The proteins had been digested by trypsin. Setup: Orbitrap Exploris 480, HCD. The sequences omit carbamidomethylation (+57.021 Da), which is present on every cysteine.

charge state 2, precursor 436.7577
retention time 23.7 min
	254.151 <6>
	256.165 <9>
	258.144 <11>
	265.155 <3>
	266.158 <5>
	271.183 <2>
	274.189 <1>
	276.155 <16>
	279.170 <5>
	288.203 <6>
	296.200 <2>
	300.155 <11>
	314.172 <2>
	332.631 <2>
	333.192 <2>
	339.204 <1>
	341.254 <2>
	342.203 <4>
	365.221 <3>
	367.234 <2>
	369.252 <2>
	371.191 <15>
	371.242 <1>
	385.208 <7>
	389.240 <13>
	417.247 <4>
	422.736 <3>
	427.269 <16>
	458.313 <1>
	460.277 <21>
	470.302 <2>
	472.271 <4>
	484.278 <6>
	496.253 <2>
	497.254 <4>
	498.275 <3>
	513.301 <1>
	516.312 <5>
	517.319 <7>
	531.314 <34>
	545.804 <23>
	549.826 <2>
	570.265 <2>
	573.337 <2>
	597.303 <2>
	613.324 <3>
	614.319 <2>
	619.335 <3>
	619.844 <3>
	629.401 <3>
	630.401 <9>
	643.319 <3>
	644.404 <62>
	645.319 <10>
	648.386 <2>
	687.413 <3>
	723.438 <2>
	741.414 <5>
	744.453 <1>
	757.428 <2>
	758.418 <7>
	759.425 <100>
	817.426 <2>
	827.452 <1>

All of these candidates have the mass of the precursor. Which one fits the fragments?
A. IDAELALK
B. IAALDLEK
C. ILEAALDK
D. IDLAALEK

Choice D (IDLAALEK). Matched b and y ions: 4 for A, 6 for B, 1 for C and 9 for D.

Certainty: 99%
Fragment matches: 276.16 = y2, 389.24 = y3, 460.28 = y4, 531.31 = y5, 266.16 = y5^2+, 644.40 = y6, 759.43 = y7, 342.20 = b3, 484.28 = b5, 258.14 = y2-18, 513.30 = y5-18, 741.41 = y7-18, 256.17 = LAA internal, 300.16 = DLA internal, 314.17 = ALE internal, 369.25 = LAAL internal, 371.19 = DLAA internal, 385.21 = AALE internal